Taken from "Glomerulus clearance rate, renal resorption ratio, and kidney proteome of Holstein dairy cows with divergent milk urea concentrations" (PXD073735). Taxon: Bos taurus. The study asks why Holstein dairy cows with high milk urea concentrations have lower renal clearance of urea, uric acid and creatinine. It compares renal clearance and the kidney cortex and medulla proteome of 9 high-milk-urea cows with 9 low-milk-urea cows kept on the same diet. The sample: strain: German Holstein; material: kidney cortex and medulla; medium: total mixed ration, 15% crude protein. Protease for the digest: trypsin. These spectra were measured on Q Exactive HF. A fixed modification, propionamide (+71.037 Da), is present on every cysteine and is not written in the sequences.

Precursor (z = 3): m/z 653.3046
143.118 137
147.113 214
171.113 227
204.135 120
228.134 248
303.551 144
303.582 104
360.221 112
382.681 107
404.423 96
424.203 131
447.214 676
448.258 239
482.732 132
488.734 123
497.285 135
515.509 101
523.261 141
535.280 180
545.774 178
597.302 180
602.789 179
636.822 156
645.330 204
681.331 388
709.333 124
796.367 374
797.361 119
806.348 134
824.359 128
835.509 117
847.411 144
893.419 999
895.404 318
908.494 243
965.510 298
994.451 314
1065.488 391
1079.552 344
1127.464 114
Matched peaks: 147.113 y1, 204.135 y2, 448.258 y4, 535.280 y5, 709.333 y6, 796.367 y7, 893.419 y8, 447.214 y8(2+), 482.732 y9(2+), 171.113 b2, 523.261 b6, 681.331 b8, 994.451 b11, 1065.488 b12, 847.411 b10-H2O, 424.203 b10-H2O(2+), 488.734 b11-H2O(2+), 143.118 a2
Peptide: VASGAHSAPSEAPSCSPFGK
Estimated confidence: 0.99
Molecular formula: C83H128N24O29S
Monoisotopic mass: 1956.9000 Da
Bonds covered: 11 of 19
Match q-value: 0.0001
Organism: Bos taurus
Neutral mass: 1956.892 Da
Residues whose order the peaks leave open: V1-A2, S3-H6, S7-A8, P9-E11, P17-F18